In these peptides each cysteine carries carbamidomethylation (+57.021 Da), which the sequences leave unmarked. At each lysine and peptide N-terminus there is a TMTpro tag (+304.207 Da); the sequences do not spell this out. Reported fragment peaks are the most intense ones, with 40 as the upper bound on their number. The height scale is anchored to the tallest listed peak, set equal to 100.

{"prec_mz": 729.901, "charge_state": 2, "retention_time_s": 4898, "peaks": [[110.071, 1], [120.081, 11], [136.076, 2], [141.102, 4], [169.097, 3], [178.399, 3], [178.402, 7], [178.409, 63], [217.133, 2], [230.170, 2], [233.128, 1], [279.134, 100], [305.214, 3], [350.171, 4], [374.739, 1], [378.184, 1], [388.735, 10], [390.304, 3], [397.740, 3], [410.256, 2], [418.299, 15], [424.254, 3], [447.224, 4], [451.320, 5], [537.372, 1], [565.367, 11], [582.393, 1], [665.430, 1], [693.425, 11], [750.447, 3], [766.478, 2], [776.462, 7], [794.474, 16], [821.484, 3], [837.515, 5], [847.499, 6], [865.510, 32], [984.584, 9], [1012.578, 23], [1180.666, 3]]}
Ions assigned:
279.134,y2 +PY
350.171,y3 +A
447.224,y4 +P
418.299,b1 +L
565.367,b2 +F
693.425,b3 +Q
794.474,b4 +T
865.510,b5 +A
1012.578,b6 +F
1180.666,b8 +PA
776.462,b4-H2O
847.499,b5-H2O
390.304,a1
537.372,a2
665.430,a3
766.478,a4
837.515,a5
984.584,a6
141.102,internal PA-CO
169.097,internal PA
120.081,imm(F)
136.076,imm(Y)
305.214,intact tag
Proposed peptide: LFQTAFPAPY
How sure: confident
Runners-up: none found
Modified residues: only the fixed ones
Elemental formula: C66[13C]7H104N12[15N]2O17
Calculated monoisotopic mass: 1457.7879 Da
Intensity explained: 71%
Source protein: TAF6-like RNA polymerase II p300/CBP-associated factor-associated factor 65 kDa subunit 6L (TAF6L, Q9Y6J9)
Position in protein: 577-586
Observed mass: 1457.787 Da

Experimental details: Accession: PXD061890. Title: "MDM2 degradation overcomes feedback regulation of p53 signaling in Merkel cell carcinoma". Organism(s): Homo sapiens. The study tests whether degrading MDM2 (KTX-049, KT-253) activates p53 more potently than inhibiting it (DS-3032) in Merkel cell carcinoma. In this dataset, virus-positive MCC cell lines MKL-1 and WaGa were treated in triplicate with DMSO, KTX-049 or DS-3032 for 1 or 24 h. Their proteomes were profiled by TMT multiplexing, with each run being one fraction of a cell-line plex. The digestion used trypsin. MS instrument: Orbitrap Fusion Lumos | fragmentation: HCD.